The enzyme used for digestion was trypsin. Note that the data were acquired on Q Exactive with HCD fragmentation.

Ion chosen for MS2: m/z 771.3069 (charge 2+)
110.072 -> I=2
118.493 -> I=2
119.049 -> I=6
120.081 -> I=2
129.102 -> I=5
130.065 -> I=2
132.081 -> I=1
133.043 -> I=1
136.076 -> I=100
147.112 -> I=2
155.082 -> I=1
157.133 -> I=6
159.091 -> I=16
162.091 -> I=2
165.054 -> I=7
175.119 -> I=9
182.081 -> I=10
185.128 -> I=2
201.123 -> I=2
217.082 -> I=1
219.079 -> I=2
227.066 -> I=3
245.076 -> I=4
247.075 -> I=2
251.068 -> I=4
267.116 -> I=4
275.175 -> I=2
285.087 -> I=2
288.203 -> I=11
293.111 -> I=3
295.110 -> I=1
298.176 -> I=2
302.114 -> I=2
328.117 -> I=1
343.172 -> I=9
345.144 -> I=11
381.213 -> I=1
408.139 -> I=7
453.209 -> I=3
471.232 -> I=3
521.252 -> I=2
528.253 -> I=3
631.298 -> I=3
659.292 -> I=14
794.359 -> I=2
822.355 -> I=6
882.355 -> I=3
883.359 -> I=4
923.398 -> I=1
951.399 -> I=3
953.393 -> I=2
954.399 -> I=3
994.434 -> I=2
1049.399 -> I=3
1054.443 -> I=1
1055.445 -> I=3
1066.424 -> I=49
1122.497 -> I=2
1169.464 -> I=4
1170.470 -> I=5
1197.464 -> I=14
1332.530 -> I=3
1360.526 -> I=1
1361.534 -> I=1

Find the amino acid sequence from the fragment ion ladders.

The precursor's neutral mass is 1540.599 Da, given m/z 771.3069 and charge 2+.

b series, N-terminal residue first, counted from a proton (1.007):
b? 343.172: +342.165 = tentatively R + W, order unknown
b? 471.232: +128.060 = Q
b? 528.253: +57.021 = G
b? 659.292: +131.039 = M
b? 822.355: +163.063 = Y
b? 951.399: +129.044 = E
b? 1066.424: +115.025 = D
b? 1197.464: +131.040 = M
b? 1360.526: +163.062 = Y
Delta mass, final b ion to full peptide (MH+ minus water): 163.07 = Y

These steps get as far as {342.165}QGMYEDMYY, leaving the gaps open.

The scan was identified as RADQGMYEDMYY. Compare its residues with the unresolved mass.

342.165: RAD, 342.165 by calculation
Calculated mass 1540.596 Da; observed 1540.599 Da.

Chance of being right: 99%
Marked peaks: 136.076 (imm Y), 182.081 (y1), 217.082 (internal ED-CO), 219.079 (internal DM-CO), 227.066 (internal ED-H2O), 245.076 (internal ED), 247.075 (internal DM), 267.116 (internal MY-CO), 293.111 (internal YE), 295.110 (internal MY), 343.172 (b3), 345.144 (y2), 408.139 (internal YED), 471.232 (b4), 528.253 (b5), 631.298 (a6), 659.292 (b6), 794.359 (a7), 822.355 (b7), 923.398 (a8), 951.399 (b8), 1049.399 (b9-NH3), 1066.424 (b9), 1169.464 (a10), 1170.470 (a10 iso1), 1197.464 (b10), 1332.530 (a11), 1360.526 (b11), 1361.534 (b11 iso1)